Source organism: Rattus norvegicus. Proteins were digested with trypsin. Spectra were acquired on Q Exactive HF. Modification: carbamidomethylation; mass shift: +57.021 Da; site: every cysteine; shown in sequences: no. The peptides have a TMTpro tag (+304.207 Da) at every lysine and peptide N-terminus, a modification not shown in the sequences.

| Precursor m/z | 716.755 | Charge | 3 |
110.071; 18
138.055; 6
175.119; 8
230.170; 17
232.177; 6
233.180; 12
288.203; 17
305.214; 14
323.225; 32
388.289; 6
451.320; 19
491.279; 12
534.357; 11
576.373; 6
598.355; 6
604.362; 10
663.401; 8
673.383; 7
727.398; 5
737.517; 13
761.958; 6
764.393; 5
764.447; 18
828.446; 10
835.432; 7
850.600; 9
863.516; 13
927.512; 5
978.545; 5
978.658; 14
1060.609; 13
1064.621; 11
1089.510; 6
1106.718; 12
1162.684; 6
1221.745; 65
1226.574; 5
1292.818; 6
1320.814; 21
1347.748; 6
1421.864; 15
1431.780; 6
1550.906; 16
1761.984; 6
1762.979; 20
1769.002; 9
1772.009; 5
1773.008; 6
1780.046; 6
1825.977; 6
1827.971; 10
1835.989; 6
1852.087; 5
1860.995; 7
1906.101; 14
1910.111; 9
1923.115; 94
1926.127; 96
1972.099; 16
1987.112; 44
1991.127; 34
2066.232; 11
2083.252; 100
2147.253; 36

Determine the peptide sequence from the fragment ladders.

The precursor sits at m/z 716.755 with charge 3+, so the neutral mass is 2147.243 Da.

Beginning at water plus a proton (19.018), read the y ions from the C-terminus:
y1 451.320: +432.302 = K(+304.21)
y2 598.355: +147.035 = M(+15.99)
y3 727.398: +129.043 = E
y4 828.446: +101.048 = T
y5 927.512: +99.066 = V
Interval from the last y ion to the full peptide (MH+): 1220.74 = unidentified residues

b ladder, starting at 1.007 for a proton, read from the N-terminus:
b1 737.517: +736.510 = K(+304.21) with the terminal +304.21
b2 850.600: +113.083 = L/I
b3 978.658: +128.058 = Q
b4 1106.718: +128.060 = Q
b5 1221.745: +115.027 = D
b6 1320.814: +99.069 = V
b7 1421.864: +101.050 = T
b8 1550.906: +129.042 = E
Spacing between the final b ion and MH+ minus water: 579.33 = a gap that could be K(+304.21) + M(+15.99)

This spectrum was matched to KLQQDVTEM(ox)K, which has a computed mass of 2147.244 Da. The mass differences alone cannot distinguish L from I.

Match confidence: very high, 99%
Explained peaks: 1221.745 is b5+; 1320.814 is b6+; 451.320 is y1+; 764.447 is y4-CH4SO+; 1550.906 is b8+; 1421.864 is b7+; 978.658 is b3+; 305.214 is intact tag; 737.517 is b1+; 863.516 is y5-CH4SO+; 1106.718 is b4+; 534.357 is y2-CH4SO+; 828.446 is y4+; 850.600 is b2+; 663.401 is y3-CH4SO+; 1292.818 is a6+; 1347.748 is y9-CH4SO+; 598.355 is y2+; 978.545 is y6-CH4SO+; 727.398 is y3+; 927.512 is y5+